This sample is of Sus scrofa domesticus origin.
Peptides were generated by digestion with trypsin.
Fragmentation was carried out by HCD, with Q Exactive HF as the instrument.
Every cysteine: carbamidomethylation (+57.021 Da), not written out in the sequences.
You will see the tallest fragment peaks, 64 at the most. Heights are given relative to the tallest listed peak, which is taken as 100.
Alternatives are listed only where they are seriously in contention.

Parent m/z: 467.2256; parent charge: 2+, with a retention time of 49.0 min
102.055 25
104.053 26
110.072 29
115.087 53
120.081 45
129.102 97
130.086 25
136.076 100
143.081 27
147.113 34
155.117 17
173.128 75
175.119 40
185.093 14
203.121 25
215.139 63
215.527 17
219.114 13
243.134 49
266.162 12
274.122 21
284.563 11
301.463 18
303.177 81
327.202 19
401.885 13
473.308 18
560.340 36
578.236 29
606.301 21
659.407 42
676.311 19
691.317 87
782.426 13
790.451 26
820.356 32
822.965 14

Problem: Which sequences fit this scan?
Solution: LELCDQR (confident)

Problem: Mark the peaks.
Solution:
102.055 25 E immonium
104.053 26 n/a
110.072 29 n/a
115.087 53 n/a
120.081 45 n/a
129.102 97 n/a
130.086 25 n/a
136.076 100 n/a
143.081 27 n/a
147.113 34 n/a
155.117 17 n/a
173.128 75 n/a
175.119 40 y1
185.093 14 n/a
203.121 25 n/a
215.139 63 a2
215.527 17 n/a
219.114 13 n/a
243.134 49 b2
266.162 12 n/a
274.122 21 n/a
284.563 11 n/a
301.463 18 n/a
303.177 81 y2
327.202 19 n/a
401.885 13 n/a
473.308 18 n/a
560.340 36 n/a
578.236 29 y4
606.301 21 n/a
659.407 42 n/a
676.311 19 n/a
691.317 87 y5
782.426 13 n/a
790.451 26 n/a
820.356 32 y6
822.965 14 n/a